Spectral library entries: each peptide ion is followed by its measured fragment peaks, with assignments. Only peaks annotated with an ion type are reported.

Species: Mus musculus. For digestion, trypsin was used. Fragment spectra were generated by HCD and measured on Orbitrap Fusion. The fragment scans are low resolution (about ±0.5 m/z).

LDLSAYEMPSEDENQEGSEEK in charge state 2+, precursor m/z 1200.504
136.1/10 imm. Y,
229.1/16 b2,
342.1/10 b3,
387.3/19 y3-H2O,
429.2/13 b4,
500.3/14 b5,
549.4/13 y5,
661.3/15 y6-NH3,
663.4/15 b6,
739.5/22 y13++,
792.4/30 b7,
920.4/10 y8,
923.6/10 b8,
1049.5/14 y9,
1293.6/12 y11,
1380.5/14 y12,
1477.6/100 y13,
1478.6/70 y13 isotope,
1608.7/23 y14
Certainty: 99%